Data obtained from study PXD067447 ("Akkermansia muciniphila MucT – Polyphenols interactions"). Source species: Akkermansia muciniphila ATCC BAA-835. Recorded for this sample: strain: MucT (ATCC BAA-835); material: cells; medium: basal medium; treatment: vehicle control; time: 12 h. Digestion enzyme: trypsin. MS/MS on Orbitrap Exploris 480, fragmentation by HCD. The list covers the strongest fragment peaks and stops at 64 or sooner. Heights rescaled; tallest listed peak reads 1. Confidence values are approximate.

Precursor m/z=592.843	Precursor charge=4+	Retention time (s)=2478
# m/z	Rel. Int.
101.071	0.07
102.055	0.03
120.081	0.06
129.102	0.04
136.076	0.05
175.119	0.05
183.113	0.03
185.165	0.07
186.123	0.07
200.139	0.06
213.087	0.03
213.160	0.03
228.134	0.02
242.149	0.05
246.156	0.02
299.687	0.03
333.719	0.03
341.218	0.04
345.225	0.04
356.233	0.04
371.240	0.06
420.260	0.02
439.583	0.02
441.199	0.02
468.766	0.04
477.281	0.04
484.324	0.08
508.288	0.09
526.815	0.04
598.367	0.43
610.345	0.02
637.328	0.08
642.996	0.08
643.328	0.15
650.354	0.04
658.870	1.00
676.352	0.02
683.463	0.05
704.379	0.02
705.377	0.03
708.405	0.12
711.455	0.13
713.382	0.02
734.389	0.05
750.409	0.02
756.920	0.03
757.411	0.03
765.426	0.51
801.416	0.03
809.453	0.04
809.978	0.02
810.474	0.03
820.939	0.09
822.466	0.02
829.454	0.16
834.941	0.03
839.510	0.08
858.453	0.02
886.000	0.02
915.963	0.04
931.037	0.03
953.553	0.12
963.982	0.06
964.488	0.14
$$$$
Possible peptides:
- RITLNLQNVPLREALEYVAR 99%
Modified residues: none
Elemental formula: C105H178N32O30
Calculated mass: 2367.3387 Da
Share of listed intensity explained: 77%
Assigned peaks:
175.12: y1
246.16: y2
345.23: y3
508.29: y4
637.33: y5
750.41: y6
610.35: y10^2
658.87: y11^2
439.58: y11^3
708.41: y12^2
765.43: y13^2
829.45: y14^2
886.00: y15^2
371.24: b3
186.12: b3^2
484.32: b4
598.37: b5
299.69: b5^2
711.46: b6
356.23: b6^2
839.51: b7
420.26: b7^2
953.55: b8
477.28: b8^2
526.82: b9^2
809.98: b14^2
931.04: b16^2
650.35: y11-17^2
756.92: y13-17^2
820.94: y14-17^2
468.77: b8-17^2
200.14: internal LN-28
228.13: internal LN
242.15: internal LQ
341.22: internal LNL
101.07: immonium Q
102.06: immonium E
136.08: immonium Y
810.47: b14^2 isotope